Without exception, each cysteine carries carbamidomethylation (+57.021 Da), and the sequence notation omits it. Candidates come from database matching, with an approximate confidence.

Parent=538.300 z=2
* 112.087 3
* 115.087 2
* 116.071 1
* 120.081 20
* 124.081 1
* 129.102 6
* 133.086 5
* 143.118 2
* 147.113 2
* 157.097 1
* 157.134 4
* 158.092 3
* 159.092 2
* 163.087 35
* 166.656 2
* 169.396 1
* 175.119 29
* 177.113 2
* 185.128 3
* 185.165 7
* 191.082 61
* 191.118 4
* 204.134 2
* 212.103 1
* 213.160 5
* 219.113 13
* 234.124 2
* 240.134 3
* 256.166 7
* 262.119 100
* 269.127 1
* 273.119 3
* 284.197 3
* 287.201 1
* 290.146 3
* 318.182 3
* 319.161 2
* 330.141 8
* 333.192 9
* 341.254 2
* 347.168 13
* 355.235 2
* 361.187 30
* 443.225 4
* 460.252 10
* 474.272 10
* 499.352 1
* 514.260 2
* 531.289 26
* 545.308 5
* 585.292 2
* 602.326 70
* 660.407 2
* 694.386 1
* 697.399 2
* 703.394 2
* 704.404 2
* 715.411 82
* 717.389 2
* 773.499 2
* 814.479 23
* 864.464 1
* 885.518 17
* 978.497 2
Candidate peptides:
  [+43.0058]-FAVIAAIGDR 0.99
Matched intensity: 88% | Bonds covered: 9 of 9 | Protein match: Myosin-7 (MYH7, P12883) | Protein positions: 195-204 | Organism: Homo sapiens | Observed mass: 1074.585 Da
Peak labels:
112.087: Imm-R-NH3
120.081: Imm-F
157.134: int(IA-CO)
158.092: y1-NH3
163.087: a1
175.119: y1
185.128: int(IA)
185.165: int(VI-CO)
191.082: b1
213.160: int(VI)
234.124: a2
256.166: int(IAA)
262.119: b2
273.119: y2-NH3
284.197: int(AVI)
290.146: y2
330.141: y3-NH3
333.192: a3
347.168: y3
355.235: int(AVIA)
361.187: b3
443.225: y4-NH3
460.252: y4
474.272: b4
514.260: y5-NH3
531.289: y5
545.308: b5
602.326: y6
697.399: y7-H2O
715.411: y7
814.479: y8
885.518: y9

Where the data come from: Source species: Homo sapiens. Sample conditions: clinical group: histologically normal; time: adult; material: esophagus; extract: basic reversed-phase peptide fractionation; method: basic reversed-phase fractionation, LTQ Orbitrap Velos; fraction: 01. Fragmentation was done with HCD.